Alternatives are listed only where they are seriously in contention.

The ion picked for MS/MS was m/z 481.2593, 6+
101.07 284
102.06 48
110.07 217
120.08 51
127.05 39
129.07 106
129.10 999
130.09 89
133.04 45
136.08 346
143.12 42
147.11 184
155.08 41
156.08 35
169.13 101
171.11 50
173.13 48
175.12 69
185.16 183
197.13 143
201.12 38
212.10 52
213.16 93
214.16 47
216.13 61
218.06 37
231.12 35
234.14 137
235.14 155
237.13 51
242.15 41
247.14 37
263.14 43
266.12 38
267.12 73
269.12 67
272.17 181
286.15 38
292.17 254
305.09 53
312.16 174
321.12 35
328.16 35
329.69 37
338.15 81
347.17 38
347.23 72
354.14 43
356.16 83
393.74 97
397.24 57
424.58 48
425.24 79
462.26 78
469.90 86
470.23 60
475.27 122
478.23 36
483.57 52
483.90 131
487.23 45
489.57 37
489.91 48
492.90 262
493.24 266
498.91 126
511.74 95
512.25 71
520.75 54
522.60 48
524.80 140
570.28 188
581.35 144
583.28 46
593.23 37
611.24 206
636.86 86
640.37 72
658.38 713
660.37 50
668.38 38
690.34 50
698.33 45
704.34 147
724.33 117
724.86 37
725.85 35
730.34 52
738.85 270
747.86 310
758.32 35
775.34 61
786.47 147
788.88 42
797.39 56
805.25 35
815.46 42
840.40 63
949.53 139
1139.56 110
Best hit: C[+57.0215]GSKDNIKHVPGGGSVQIVYKPVDLSK, probability 99%
Mods: carbamidomethylation on C1; Mass error: +0.0 ppm; Explained intensity: 71%; Order not fixed by the main ion series: C1-G2, K4-I7, K8-H9, P11-G14, P22-V23
Ions assigned:
| m/z | ion |
|---|---|
| 147.11 | y1 |
| 234.14 | y2 |
| 347.23 | y3 |
| 462.26 | y4 |
| 658.38 | y6 |
| 329.69 | y6(2+) |
| 786.47 | y7 |
| 393.74 | y7(2+) |
| 949.53 | y8 |
| 475.27 | y8(2+) |
| 524.80 | y9(2+) |
| 581.35 | y10(2+) |
| 218.06 | b2 |
| 305.09 | b3 |
| 775.34 | b7 |
| 520.75 | b9(2+) |
| 1139.56 | b10 |
| 570.28 | b10(2+) |
| 704.34 | b14(2+) |
| 469.90 | b14(3+) |
| 747.86 | b15(2+) |
| 498.91 | b15(3+) |
| 797.39 | b16(2+) |
| 129.10 | y1-18 |
| 130.09 | y1-17 |
| 216.13 | y2-18 |
| 640.37 | y6-18 |
| 636.86 | y11-17(2+) |
| 758.32 | b7-17 |
| 511.74 | b9-18(2+) |
| 738.85 | b15-18(2+) |
| 788.88 | b16-17(2+) |
| 133.04 | a1 |
| 155.08 | int. PG |
| 169.13 | int. VP-28 |
| 173.13 | int. LS-28 |
| 185.16 | int. IV-28 |
| 197.13 | int. VP |
| 201.12 | int. LS |
| 212.10 | int. PGG |
| 213.16 | int. IV |
| 214.16 | int. QI-28 |
| 235.14 | int. VY-28 |
| 237.13 | int. HV |
| 242.15 | int. QI |
| 263.14 | int. VY |
| 269.12 | int. PGGG |
| 292.17 | int. YK |
| 312.16 | int. PVD |
| 356.16 | int. PGGGS |
| 425.24 | int. PVDL |
| 101.07 | Q immonium |
| 110.07 | H immonium |
| 136.08 | Y immonium |

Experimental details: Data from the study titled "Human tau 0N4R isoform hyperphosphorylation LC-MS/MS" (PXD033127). The analysed material came from Homo sapiens. Protease: trypsin. The instrument was Q Exactive.